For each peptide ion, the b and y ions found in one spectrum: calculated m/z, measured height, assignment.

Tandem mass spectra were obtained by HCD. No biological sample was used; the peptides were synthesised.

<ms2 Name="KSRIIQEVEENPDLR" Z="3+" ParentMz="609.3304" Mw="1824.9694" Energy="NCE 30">
<Mz>1212.658 1100.522 1083.616 971.479 954.573 872.411 849.444 769.894 743.368 726.462 663.854 614.326 606.833 542.311 500.283 485.319 477.790 428.256 403.230 363.735 307.666 299.705 288.203 250.645 175.119</Mz>
<int>6 12 8 19 12 78 15 14 54 8 19 44 19 29 55 4 49 54 5 13 4 3 100 19 24</int>
<annotation>"b10" "y9" "b9" "y8" "b8" "y7" "y14++" "b13++" "y6" "b6" "b11++" "y5" "b10++" "b9++" "y4" "b4" "b8++" "b7++" "y3" "b6++" "y5++" "b5++" "y2" "y4++" "y1"</annotation>
</ms2>

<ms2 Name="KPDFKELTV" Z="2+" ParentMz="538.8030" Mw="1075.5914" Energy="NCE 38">
<Mz>959.520 948.504 858.472 851.451 745.388 736.424 616.345 589.356 488.250 480.263 474.755 429.740 373.198 341.182 226.155 219.134 118.086</Mz>
<int>7 29 20 13 26 14 22 9 71 10 12 10 12 19 30 100 33</int>
<annotation>"b8" "y8" "b7" "y7" "b6" "y6" "b5" "y5" "b4" "b8++" "y8++" "b7++" "b6++" "b3" "b2" "y2" "y1"</annotation>
</ms2>

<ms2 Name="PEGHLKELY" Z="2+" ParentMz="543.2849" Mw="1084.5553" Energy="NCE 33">
<Mz>988.510 904.489 859.467 802.446 791.405 665.387 662.362 552.303 534.267 494.759 452.748 430.237 424.208 421.183 401.727 396.206 331.685 295.165 284.124 227.103 182.081</Mz>
<int>19 22 33 8 42 20 27 32 74 13 85 27 3 41 5 69 18 32 13 41 100</int>
<annotation>"y8" "b8" "y7" "y6" "b7" "y5" "b6" "y4" "b5" "y8++" "b8++" "y7++" "y3" "b4" "y6++" "b7++" "b6++" "y2" "b3" "b2" "y1"</annotation>
</ms2>

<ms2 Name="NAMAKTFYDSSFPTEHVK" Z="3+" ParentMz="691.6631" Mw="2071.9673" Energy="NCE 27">
<Mz>1363.599 1309.606 1216.530 1146.543 1129.498 1042.466 1031.516 979.969 963.938 944.451 927.439 914.404 878.931 857.452 843.412 779.365 764.376 710.383 655.307 617.308 613.330 608.769 573.775 565.253 521.737 516.260 512.283 472.745 429.229 388.165 383.240 355.695 317.128 246.181 186.087 147.113</Mz>
<int>2 2 8 4 2 6 7 1 1 25 5 2 11 16 4 2 4 100 4 2 7 2 1 4 5 5 3 2 12 4 5 33 10 3 17 4</int>
<annotation>"b12" "y11" "b11" "y10" "b10" "b9" "y9" "y17++" "b17++" "y16++" "b8" "b16++" "y15++" "y7" "y14++" "y13++" "b7" "y6" "y11++" "b6" "y5" "b11++" "y10++" "b10++" "b9++" "b5" "y4" "y8++" "y7++" "b4" "y3" "y6++" "b3" "y2" "b2" "y1"</annotation>
</ms2>

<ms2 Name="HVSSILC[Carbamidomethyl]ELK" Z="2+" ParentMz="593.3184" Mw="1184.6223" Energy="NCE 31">
<Mz>1048.571 1039.524 949.502 926.440 862.470 797.397 775.438 662.354 637.367 549.270 524.283 411.199 399.202 389.239 324.167 319.187 260.197 237.135 147.113</Mz>
<int>27 3 100 13 7 4 4 10 10 12 6 2 1 4 3 2 13 62 10</int>
<annotation>"y9" "b9" "y8" "b8" "y7" "b7" "y6" "y5" "b6" "y4" "b5" "b4" "b7++" "y3" "b3" "b6++" "y2" "b2" "y1"</annotation>
</ms2>